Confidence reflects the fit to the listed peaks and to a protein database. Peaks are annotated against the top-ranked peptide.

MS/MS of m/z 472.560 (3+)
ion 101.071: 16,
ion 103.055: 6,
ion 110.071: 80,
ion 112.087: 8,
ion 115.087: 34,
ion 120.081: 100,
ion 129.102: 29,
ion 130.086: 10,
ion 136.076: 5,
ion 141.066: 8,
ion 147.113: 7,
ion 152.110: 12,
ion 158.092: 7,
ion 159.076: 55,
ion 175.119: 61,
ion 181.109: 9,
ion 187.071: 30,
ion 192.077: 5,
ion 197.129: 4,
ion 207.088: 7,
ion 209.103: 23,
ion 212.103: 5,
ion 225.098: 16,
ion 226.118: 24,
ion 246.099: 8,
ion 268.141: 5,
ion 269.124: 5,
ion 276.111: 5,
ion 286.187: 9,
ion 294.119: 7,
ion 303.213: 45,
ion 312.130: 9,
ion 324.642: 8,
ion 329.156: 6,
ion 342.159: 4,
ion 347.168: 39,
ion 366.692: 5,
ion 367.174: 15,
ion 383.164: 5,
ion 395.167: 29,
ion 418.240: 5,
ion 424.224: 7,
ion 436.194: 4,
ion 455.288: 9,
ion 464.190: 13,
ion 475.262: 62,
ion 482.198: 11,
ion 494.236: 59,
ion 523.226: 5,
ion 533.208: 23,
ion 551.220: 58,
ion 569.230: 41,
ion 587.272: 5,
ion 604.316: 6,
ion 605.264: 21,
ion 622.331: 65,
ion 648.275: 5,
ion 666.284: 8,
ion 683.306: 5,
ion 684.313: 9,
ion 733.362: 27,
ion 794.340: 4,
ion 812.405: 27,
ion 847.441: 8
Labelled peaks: y1 +K (147.113), y2 +R (303.213), y2 2+ (152.110), y3 +D (418.240), y4 +G (475.262), y5 +F (622.331), y7 +PQ (847.441), y7 2+ (424.224), b2 +DA (187.071), b4 +AH (395.167), b5 +S (482.198), b6 +S (569.230), b7 +P (666.284), b8 +Q (794.340), y1-H2O (129.102), y1-NH3 (130.086), y2-NH3 (286.187), y5-H2O (604.316), y6-NH3 (733.362), y6-H2O 2+ (366.692), b5-H2O (464.190), b6-H2O (551.220), b6-H2O 2+ (276.111), b7-H2O (648.275), b7-H2O 2+ (324.642), a2 (159.076), a4 (367.174), internal-AH-CO (181.109), internal-HS-H2O (207.088), internal-AH (209.103), internal-HS (225.098), internal-PQ (226.118), internal-HSS-H2O (294.119), internal-HSS (312.130), internal-GDR (329.156), internal-AHSS (383.164), imm. Q (101.071), imm. H (110.071), imm. R-NH3 (112.087), imm. F (120.081)
Proposed peptide: DAAHSSPQFGDRK
Match probability: 99%
Molecular formula: C59H90N20O21
Monoisotopic mass: 1414.6589 Da
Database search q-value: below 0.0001
Protein match: Delta-aminolevulinic acid dehydratase (BG04_1673, A0A0B6A772)
Residues: 207-219
Precursor neutral mass: 1414.658 Da
Order not shown by the fragments: D1-A2, A3-H4

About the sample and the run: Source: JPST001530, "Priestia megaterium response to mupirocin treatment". Species of origin: Priestia megaterium NBRC 15308 = ATCC 14581. The study examines the expression of two isoleucyl-tRNA synthetase genes (ileS1, constitutive; ileS2, stress-induced and conferring mupirocin resistance) in Priestia megaterium. Cells were grown under control conditions and with mupirocin, and their proteomes were analysed. The sample: strain: NBRC 15308 (ATCC 14581). Digestion of the proteins employed trypsin. The measurements were made on Q Exactive.